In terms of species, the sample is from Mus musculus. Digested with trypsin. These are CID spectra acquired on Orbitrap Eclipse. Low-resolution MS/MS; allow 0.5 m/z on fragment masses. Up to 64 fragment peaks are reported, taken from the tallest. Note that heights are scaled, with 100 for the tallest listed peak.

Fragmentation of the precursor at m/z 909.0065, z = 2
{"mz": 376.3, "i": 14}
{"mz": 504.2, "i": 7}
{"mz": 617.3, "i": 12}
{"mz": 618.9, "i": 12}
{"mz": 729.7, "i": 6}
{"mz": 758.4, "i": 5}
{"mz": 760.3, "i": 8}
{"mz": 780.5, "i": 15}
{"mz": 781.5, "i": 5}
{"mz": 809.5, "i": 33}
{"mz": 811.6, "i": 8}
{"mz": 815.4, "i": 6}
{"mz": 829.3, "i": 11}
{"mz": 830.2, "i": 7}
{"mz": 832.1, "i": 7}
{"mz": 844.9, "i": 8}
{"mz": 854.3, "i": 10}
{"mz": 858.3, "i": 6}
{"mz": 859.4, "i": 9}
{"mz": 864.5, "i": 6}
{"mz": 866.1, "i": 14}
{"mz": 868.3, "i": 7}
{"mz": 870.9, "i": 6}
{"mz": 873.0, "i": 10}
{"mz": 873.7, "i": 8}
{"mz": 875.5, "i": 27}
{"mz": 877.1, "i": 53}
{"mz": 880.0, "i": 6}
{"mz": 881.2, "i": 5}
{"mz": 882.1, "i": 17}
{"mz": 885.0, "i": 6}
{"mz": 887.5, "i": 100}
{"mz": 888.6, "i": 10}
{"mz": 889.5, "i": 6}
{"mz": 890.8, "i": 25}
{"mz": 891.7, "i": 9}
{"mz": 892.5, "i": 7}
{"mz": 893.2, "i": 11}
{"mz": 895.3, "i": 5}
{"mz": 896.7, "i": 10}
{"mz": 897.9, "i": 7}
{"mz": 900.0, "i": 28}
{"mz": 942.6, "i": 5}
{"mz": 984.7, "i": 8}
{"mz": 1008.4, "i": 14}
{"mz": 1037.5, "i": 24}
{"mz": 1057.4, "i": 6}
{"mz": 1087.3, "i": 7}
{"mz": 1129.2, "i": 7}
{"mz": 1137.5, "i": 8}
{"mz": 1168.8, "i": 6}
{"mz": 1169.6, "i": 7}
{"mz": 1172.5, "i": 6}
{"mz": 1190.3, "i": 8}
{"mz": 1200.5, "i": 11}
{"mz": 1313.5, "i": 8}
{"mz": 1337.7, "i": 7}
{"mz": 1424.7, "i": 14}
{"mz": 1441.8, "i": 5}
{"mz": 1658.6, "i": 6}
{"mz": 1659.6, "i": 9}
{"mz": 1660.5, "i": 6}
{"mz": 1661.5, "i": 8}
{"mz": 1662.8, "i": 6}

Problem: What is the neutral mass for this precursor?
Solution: 1815.998 Da, from (m/z − 1.00728) × 2.

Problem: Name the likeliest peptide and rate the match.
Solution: [TMT6plex]-YSSLEVEYLQK[TMT6plex], 0.99

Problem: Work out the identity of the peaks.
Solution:
| m/z | ion |
|---|---|
| 376.3 | y1 |
| 504.2 | y2 |
| 617.3 | y3 |
| 780.5 | y4 |
| 1008.4 | y6 |
| 1137.5 | y7 |
| 1337.7 | y9 |
| 809.5 | b5 |
| 1037.5 | b7 |
| 1200.5 | b8 |
| 1313.5 | b9 |
| 1441.8 | b10 |
| 892.5 | y5-17 |
| 1172.5 | a8 |
| 1424.7 | y10 or b10-17 |
| 900.0 | prec-18^2+ |

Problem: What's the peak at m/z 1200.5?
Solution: Peak m/z 1200.5 -> b8: the first 8 residues (YSSLEVEY), charge 1+.

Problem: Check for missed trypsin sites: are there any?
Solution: None present.

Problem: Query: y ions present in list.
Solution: y1, y2, y3, y4, y6, y7 and y9.

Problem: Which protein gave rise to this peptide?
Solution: Nuclear pore complex protein Nup133 (Nup133, Q8R0G9), residues 831 to 841.